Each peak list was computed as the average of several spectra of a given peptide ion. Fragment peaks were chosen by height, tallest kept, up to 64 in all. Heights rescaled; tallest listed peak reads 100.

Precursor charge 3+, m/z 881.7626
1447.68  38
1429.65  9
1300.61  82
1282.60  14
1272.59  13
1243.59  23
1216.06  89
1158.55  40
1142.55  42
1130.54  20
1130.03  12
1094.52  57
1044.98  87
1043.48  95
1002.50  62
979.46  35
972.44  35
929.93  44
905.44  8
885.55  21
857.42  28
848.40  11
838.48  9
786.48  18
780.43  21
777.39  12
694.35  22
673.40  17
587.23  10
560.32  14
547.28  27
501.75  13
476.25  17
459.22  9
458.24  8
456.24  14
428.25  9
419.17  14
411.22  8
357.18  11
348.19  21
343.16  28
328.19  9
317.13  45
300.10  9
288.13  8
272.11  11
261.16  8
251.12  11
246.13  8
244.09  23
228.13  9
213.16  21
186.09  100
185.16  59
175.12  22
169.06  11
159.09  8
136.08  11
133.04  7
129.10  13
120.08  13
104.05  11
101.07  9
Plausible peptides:
* RGVSVSHRAN[Deamidated]MFGTVADYFAQSNK [highly likely]
* R[Deamidated]GVSVSHRANMFGTVADYFAQSNK [less likely]
Molecular formula: C114H175N35O36S
Monoisotopic mass: 2642.2660 Da
Backbone bonds with an ion: 12 of 23
Order taken from the database: R1-M11, N23-K24
Peak labels, assuming the first:
1447.68  38 = y13
1429.65  9 = none
1300.61  82 = y12
1282.60  14 = y12-H2O
1272.59  13 = none
1243.59  23 = y11
1216.06  89 = none
1158.55  40 = none
1142.55  42 = y10
1130.54  20 = none
1130.03  12 = none
1094.52  57 = none
1044.98  87 = none
1043.48  95 = y9
1002.50  62 = none
979.46  35 = none
972.44  35 = y8
929.93  44 = none
905.44  8 = none
885.55  21 = none
857.42  28 = y7
848.40  11 = none
838.48  9 = none
786.48  18 = none
780.43  21 = none
777.39  12 = none
694.35  22 = y6
673.40  17 = none
587.23  10 = none
560.32  14 = none
547.28  27 = y5
501.75  13 = none
476.25  17 = y4
459.22  9 = y4-NH3
458.24  8 = y4-H2O
456.24  14 = none
428.25  9 = none
419.17  14 = none
411.22  8 = none
357.18  11 = none
348.19  21 = y3
343.16  28 = none
328.19  9 = none
317.13  45 = none
300.10  9 = none
288.13  8 = none
272.11  11 = none
261.16  8 = y2
251.12  11 = none
246.13  8 = none
244.09  23 = none
228.13  9 = none
213.16  21 = none
186.09  100 = none
185.16  59 = none
175.12  22 = none
169.06  11 = none
159.09  8 = none
136.08  11 = imm Y
133.04  7 = none
129.10  13 = y1-H2O
120.08  13 = imm F
104.05  11 = imm M
101.07  9 = imm Q

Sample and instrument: Biological source: Escherichia coli. Precursors were fragmented using HCD.